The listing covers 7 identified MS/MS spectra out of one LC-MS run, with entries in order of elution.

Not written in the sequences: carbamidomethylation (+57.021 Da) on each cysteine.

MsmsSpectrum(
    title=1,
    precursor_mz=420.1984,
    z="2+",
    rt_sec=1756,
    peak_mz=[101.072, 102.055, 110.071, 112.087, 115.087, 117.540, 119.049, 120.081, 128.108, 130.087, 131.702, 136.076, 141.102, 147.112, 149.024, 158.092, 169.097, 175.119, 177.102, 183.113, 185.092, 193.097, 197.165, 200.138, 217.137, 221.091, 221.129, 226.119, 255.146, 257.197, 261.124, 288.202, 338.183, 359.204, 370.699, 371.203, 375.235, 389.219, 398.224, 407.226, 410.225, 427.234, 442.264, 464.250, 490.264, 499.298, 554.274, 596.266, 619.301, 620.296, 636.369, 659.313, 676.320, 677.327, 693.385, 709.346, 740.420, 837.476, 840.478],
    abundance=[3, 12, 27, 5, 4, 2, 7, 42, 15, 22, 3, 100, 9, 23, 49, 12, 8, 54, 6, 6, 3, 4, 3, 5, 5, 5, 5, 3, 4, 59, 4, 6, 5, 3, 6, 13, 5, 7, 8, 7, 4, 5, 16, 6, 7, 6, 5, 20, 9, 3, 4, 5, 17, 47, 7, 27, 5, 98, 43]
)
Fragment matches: y1 +R at 175.119, y3 +VT at 375.235, y4 +D at 490.264, y5 +E at 619.301, y6 +G at 676.320, b2 +YG at 221.091, y1-NH3 at 158.092, a2 at 193.097, Imm-E at 102.055, Imm-R-NH3 at 112.087, Imm-Y at 136.076
ID: YGEDVTR (0.98)
Modifications: none; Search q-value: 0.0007; Protein's organism: Drosophila melanogaster

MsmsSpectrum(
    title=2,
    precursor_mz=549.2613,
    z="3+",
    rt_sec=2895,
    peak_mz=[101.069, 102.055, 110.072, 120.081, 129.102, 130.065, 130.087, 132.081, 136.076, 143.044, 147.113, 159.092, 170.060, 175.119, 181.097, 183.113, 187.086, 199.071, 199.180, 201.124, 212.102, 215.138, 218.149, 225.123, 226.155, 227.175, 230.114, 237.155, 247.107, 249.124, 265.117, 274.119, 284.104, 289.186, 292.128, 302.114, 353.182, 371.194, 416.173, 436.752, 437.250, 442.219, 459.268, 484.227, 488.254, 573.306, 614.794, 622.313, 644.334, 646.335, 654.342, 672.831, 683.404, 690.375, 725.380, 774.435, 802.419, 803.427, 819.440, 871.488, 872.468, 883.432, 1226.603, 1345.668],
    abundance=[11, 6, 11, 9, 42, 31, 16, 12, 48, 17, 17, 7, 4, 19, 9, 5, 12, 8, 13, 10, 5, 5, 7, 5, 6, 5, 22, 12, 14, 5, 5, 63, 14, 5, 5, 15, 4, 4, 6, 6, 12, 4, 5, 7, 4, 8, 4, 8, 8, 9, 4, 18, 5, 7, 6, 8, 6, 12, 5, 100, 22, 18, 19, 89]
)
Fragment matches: y1 +K at 147.113, y2 +A at 218.149, y3 +A at 289.186, y6 +EVE at 646.335, y7 +K at 774.435, y8 +P at 871.488, y11^2 +QED at 622.313, y12^2 +T at 672.831, b2 +DW at 302.114, y1-H2O at 129.102, y1-NH3 at 130.087, y2-NH3 at 201.124, y11-NH3 at 1226.603, b2-H2O at 284.104, a2 at 274.119, VEAA internal at 371.194, PKEVEA internal at 654.342, Imm-E at 102.055, Imm-W at 159.092
ID: DWTQEDPKEVEAAK (0.99)
Modifications: none; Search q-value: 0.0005; Protein's organism: Drosophila melanogaster

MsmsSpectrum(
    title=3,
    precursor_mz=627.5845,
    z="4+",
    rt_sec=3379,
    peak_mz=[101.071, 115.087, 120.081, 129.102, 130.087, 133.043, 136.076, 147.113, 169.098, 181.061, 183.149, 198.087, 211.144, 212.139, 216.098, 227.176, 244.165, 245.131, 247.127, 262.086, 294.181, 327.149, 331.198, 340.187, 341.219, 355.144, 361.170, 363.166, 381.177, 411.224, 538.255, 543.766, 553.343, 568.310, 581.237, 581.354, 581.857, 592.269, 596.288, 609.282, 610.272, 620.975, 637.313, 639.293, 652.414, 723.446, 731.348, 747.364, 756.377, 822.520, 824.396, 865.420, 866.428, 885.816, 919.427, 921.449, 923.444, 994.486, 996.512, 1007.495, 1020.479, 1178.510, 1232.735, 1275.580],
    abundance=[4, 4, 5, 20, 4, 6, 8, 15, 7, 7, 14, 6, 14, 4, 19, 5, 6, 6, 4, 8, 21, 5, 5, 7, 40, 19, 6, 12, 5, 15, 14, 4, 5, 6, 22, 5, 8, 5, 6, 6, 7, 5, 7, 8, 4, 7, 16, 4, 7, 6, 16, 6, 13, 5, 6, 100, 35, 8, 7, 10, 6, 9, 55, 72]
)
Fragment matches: y1 +K at 147.113, y2 +P at 244.165, y3 +P at 341.219, y7 at 824.396, y8 +P at 921.449, y11 +PPC at 1275.580, b6 at 553.343, b7 +V at 652.414, b9 +VA at 822.520, b12^2 +PIE at 581.354, b13 +A at 1232.735, y1-H2O at 129.102, y1-NH3 at 130.087, b2-NH3 at 169.098, PI-CO internal at 183.149, PI internal at 211.144, PIE internal at 340.187, PPC internal at 355.144, APIE internal at 411.224, PPCPE internal at 581.237, Imm-C(cam) at 133.043
ID: GKKPAAVVAPIEAPPCPPCPEPPK (0.90)
Modifications: only the fixed ones; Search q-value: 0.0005; Protein's organism: Drosophila melanogaster

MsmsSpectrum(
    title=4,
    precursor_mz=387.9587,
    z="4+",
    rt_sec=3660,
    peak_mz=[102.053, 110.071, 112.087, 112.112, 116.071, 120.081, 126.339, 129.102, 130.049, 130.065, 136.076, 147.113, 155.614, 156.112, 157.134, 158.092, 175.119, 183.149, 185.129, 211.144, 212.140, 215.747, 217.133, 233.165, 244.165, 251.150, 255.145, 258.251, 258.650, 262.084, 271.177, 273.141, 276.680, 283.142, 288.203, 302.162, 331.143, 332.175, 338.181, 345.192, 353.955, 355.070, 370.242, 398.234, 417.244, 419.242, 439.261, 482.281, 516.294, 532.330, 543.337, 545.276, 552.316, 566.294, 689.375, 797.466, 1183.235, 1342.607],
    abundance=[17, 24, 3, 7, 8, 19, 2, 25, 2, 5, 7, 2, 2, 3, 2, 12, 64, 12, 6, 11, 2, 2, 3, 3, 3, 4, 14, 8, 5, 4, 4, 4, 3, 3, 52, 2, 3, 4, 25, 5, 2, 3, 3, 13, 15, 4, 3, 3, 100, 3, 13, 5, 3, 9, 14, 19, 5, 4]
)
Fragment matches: y1 +R at 175.119, y2 +L at 288.203, y3 +E at 417.244, b4 at 552.316, b5 +H at 689.375, b5^2 at 345.192, y1-NH3 at 158.092, y2-NH3 at 271.177, HIS internal at 338.181, Imm-H at 110.071, Imm-R-NH3 at 112.087, Imm-F at 120.081, Imm-Y at 136.076
ID: KYFIHISNEELR (0.90)
Modifications: none; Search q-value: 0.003; Protein's organism: Drosophila melanogaster

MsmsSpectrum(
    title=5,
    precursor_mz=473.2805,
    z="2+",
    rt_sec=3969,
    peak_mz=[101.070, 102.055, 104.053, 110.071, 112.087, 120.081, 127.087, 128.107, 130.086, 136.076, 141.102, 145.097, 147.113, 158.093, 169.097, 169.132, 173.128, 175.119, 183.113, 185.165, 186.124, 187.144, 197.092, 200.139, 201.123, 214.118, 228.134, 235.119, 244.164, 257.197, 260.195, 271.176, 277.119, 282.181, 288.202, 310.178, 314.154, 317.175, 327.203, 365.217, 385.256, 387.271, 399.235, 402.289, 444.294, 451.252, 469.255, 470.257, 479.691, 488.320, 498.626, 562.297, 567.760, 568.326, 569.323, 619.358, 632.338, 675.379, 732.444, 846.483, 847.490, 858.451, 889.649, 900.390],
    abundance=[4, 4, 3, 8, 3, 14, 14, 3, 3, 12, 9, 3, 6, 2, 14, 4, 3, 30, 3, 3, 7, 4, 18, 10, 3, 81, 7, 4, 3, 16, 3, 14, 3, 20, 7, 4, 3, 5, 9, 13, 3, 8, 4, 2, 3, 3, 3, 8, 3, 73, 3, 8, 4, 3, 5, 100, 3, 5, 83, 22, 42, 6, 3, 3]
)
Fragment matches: y1 +R at 175.119, y2 +L at 288.202, y3 +V at 387.271, y4 +T at 488.320, y5 +M at 619.358, y6 +I at 732.444, y7 +N at 846.483, b2 +VN at 214.118, b3 +I at 327.203, y1-NH3 at 158.093, y2-NH3 at 271.176, b2-NH3 at 197.092, a2 at 186.124, TV-CO internal at 173.128, TV-H2O internal at 183.113, NI-CO internal at 200.139, TV internal at 201.123, NI internal at 228.134, Imm-M at 104.053, Imm-R-NH3 at 112.087
ID: VNIMTVLR (0.99)
Modifications: none; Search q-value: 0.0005; Protein's organism: Drosophila melanogaster

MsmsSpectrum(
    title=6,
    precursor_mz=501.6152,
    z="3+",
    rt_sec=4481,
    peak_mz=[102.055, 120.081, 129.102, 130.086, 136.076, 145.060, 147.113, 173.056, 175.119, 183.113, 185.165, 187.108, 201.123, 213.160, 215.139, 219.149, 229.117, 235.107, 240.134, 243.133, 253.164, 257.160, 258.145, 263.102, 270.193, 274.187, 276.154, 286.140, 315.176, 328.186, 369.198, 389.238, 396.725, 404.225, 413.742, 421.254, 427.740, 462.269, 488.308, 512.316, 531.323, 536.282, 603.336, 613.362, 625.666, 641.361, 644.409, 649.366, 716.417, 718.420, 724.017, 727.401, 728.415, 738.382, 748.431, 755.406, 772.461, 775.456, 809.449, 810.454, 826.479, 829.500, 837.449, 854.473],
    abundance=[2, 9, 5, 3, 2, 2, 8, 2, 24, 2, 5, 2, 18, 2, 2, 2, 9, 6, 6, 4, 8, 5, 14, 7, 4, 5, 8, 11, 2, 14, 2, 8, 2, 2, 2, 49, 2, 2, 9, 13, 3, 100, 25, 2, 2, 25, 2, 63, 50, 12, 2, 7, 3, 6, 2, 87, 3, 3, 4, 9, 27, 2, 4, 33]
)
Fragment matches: y1 +R at 175.119, y2 +V at 274.187, y3 +F at 421.254, y4 +D at 536.282, y5 +I at 649.366, y6 +V at 748.431, b2 +LR at 270.193, b4 +LE at 512.316, b5 +E at 641.361, b6 +N at 755.406, b7 +V at 854.473, b7^2 at 427.740, y2-NH3 at 257.160, y3-NH3 at 404.225, b2-NH3 at 253.164, b6-NH3 at 738.382, b6-H2O^2 at 369.198, b7-NH3 at 837.449, a5 at 613.362, a7 at 826.479, VI-CO internal at 185.165, ID-CO internal at 201.123, VI internal at 213.160, LE-CO internal at 215.139, ID internal at 229.117, DF-CO internal at 235.107, LE internal at 243.133, DF internal at 263.102, VID internal at 328.186, Imm-E at 102.055, Imm-F at 120.081
ID: LRLEENVIDFVR (0.99)
Modifications: none; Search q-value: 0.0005; Protein's organism: Drosophila melanogaster
Likely also present: DGIIDVLEK, 2+, precursor 501.28. Ions: y1 at 147.113, b2 at 173.056, y2 at 276.154, b3 at 286.140, y3 at 389.238, y4 at 488.308, y5 at 603.336, y6 at 716.417, y7 at 829.500

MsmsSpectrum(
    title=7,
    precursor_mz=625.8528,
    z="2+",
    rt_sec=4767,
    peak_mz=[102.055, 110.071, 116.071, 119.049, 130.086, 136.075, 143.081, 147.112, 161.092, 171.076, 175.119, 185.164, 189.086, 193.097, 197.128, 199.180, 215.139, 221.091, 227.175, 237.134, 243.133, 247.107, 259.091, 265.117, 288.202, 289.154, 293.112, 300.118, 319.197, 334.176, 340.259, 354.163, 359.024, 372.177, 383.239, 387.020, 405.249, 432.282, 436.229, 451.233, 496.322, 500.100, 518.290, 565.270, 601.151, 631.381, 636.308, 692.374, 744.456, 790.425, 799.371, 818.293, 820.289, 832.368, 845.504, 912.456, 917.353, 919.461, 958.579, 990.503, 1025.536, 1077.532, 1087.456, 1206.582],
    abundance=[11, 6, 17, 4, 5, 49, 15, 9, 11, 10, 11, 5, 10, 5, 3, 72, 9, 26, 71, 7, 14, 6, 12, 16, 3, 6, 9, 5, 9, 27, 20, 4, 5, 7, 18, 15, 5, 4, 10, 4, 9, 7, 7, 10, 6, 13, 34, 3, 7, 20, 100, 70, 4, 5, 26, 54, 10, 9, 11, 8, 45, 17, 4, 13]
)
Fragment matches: y1 +R at 175.119, y2 +L at 288.202, y4 +TE at 518.290, y5 +L at 631.381, y6 +L at 744.456, y7 +T at 845.504, y8 +I at 958.579, b2 +EY at 293.112, a1 at 102.055, a2 at 265.117, Imm-Y at 136.075
ID: EYITLLTELR (0.99)
Modifications: none; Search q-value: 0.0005; Protein's organism: Drosophila melanogaster
Likely also present: LLLLYAENFR, 2+, precursor 626.36. Ions: b2 at 227.175, b3 at 340.259, y3 at 436.229, y4 at 565.270, y5 at 636.308, y6 at 799.371, y7 at 912.456, y8 at 1025.536

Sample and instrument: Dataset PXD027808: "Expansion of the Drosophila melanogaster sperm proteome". Species: Drosophila melanogaster. Proteomic analysis of sperm isolated from seminal vesicles of Drosophila melanogaster males to expand the sperm proteome. Sperm came from 7-day-old virgin and mated males, about 300 males pooled per replicate, with two biological replicates per condition planned. Experimental condition: strain: w1118; material: sperm from seminal vesicles; time: 7 days old; medium: cornmeal medium. The protein sample was treated with trypsin for digestion. Spectra from Q Exactive.